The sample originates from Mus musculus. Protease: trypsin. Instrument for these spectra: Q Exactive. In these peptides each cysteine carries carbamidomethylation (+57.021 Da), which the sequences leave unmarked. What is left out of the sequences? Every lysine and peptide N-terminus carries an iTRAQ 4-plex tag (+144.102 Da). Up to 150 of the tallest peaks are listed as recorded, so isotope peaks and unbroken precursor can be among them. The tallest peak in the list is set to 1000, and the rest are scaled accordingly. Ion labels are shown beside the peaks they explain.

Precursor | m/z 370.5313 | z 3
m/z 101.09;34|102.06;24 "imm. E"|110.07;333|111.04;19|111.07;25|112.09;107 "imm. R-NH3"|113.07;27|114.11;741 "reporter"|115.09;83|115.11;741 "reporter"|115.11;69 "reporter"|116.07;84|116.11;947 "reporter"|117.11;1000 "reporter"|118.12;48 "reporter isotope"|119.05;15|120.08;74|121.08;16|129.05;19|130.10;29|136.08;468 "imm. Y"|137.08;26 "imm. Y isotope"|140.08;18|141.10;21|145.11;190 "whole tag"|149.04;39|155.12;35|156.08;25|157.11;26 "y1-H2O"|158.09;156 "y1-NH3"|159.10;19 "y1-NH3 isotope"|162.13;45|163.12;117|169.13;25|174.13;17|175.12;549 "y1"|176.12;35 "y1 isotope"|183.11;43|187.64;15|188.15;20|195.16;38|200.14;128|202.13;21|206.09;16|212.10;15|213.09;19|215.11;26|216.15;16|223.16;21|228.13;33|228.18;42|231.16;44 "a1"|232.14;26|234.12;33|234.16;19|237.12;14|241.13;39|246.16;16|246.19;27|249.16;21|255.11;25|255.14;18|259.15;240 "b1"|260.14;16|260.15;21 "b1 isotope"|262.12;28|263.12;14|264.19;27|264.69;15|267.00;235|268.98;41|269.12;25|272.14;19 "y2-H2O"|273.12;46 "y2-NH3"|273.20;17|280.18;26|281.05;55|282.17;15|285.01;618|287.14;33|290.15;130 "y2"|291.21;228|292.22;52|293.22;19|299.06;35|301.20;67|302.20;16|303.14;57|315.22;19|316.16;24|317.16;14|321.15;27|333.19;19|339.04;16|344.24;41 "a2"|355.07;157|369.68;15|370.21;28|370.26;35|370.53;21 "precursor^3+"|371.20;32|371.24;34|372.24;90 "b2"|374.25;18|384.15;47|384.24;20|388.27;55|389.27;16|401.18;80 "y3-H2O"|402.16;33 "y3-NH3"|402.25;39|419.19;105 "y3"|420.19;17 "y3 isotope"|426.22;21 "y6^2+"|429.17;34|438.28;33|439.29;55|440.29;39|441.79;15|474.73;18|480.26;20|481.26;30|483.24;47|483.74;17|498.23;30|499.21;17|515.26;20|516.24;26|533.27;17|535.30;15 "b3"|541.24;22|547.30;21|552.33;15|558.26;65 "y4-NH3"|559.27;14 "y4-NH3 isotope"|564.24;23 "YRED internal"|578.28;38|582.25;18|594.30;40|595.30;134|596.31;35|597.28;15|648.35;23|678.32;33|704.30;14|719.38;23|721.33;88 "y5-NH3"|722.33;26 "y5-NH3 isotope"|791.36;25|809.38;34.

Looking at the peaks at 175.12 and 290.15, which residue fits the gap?
Difference 115.03, in line with aspartate (D) (residue mass 115.03).

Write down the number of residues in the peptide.
7 residues long.

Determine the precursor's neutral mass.
Result 1108.572 Da; calc: (m/z − 1.00728) × 3.

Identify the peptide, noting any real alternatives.
NLYREDR (98%)

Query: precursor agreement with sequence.
-2.4 ppm, based on a calculated m/z of 370.5322.